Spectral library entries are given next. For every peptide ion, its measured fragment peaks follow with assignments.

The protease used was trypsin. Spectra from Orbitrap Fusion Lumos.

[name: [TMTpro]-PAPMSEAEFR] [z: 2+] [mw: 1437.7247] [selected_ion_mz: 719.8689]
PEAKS
158.092; I=3 [y1-NH3]
175.118; I=8 [y1]
226.816; I=5
226.832; I=2
230.169; I=4
233.182; I=2
285.682; I=3
288.118; I=1 [int. SEA]
305.160; I=6 [y2-NH3]
305.214; I=9 [whole tag]
316.132; I=1 [int. PMS]
322.186; I=30 [y2]
374.271; I=1 [a1]
385.713; I=1
394.717; I=1
416.192; I=1
427.162; I=1
434.200; I=1 [y3-NH3]
445.174; I=3 [int. PMSE]
445.310; I=8 [a2]
450.234; I=3
451.229; I=2 [y3]
473.304; I=23 [b2]
483.720; I=1 [y8^2]
494.758; I=1
505.237; I=1 [y4-NH3]
516.210; I=3 [int. PMSEA]
522.265; I=16 [y4]
627.242; I=1
645.252; I=4 [int. PMSEAE]
651.311; I=2 [y5]
673.401; I=2 [a4]
701.398; I=7 [b4]
710.862; I=3 [parent-H2O^2]
738.339; I=5 [y6]
770.417; I=2 [b5-H2O]
788.429; I=4 [b5]
792.322; I=1
869.380; I=2 [y7]
889.473; I=1 [a6]
899.465; I=1 [b6-H2O]
906.401; I=1
917.470; I=7 [b6]
949.406; I=5 [y8-NH3]
956.413; I=1
966.432; I=26 [y8]
988.509; I=6 [b7]
1037.468; I=6 [y9]
1089.559; I=2 [a8]
1103.484; I=1
1117.551; I=10 [b8]
1134.521; I=15
1188.531; I=3
1191.542; I=1
1206.555; I=9
1209.565; I=7
1260.567; I=14
1277.593; I=100
1281.599; I=37
1283.611; I=45
1305.589; I=6
1309.598; I=3
1312.603; I=3
Confidence: secure

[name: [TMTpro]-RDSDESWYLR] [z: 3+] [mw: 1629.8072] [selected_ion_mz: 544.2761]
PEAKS
136.076; I=28 [imm. Y]
175.119; I=41 [y1]
226.812; I=9
226.828; I=16
231.161; I=4 [b1^2]
249.159; I=5 [int. YL-CO]
252.682; I=6
271.176; I=9 [y2-NH3]
274.118; I=5 [int. SW]
277.154; I=3 [int. YL]
288.202; I=11 [y2]
288.673; I=8 [b2^2]
304.194; I=3
309.680; I=4
318.194; I=4
323.225; I=11
341.196; I=5
353.711; I=10
384.857; I=3
389.203; I=5
389.704; I=48 [b4^2]
434.238; I=6 [y3-NH3]
440.227; I=6
444.287; I=4
451.266; I=21 [y3]
451.320; I=5
454.225; I=13 [b5^2]
483.743; I=4
497.741; I=19 [b6^2]
498.725; I=3
559.315; I=10 [b2-NH3]
576.782; I=31
581.774; I=8 [b7-H2O^2]
590.780; I=27 [b7^2]
621.277; I=4
622.284; I=10
623.279; I=7
637.345; I=21 [y4]
646.347; I=4 [b3-NH3]
650.275; I=3
658.316; I=10
672.313; I=16 [b8^2]
692.320; I=4
724.377; I=39 [y5]
728.838; I=19
729.339; I=30
736.342; I=18
736.846; I=33
737.348; I=58
737.851; I=100
761.374; I=15 [b4-NH3]
835.411; I=7 [y6-H2O]
853.417; I=50 [y6]
863.399; I=2
890.420; I=5 [b5-NH3]
950.430; I=3 [y7-H2O]
968.444; I=9 [y7]
977.444; I=3 [b6-NH3]
994.475; I=9 [b6]
995.449; I=3
997.436; I=2
1023.437; I=2
1024.432; I=4
1025.436; I=5
1037.464; I=4 [y8-H2O]
1055.479; I=18 [y8]
1152.558; I=4 [a7]
1159.507; I=3
1160.499; I=3
1170.498; I=21 [y9]
1180.549; I=7 [b7]
1185.489; I=3
1186.508; I=4
1188.496; I=4
1272.586; I=4
1299.586; I=3
1301.585; I=3
1309.753; I=4
1315.614; I=2 [a8]
1316.590; I=2
1317.589; I=3
1317.771; I=3
1323.766; I=2
1343.617; I=2 [b8]
Confidence: secure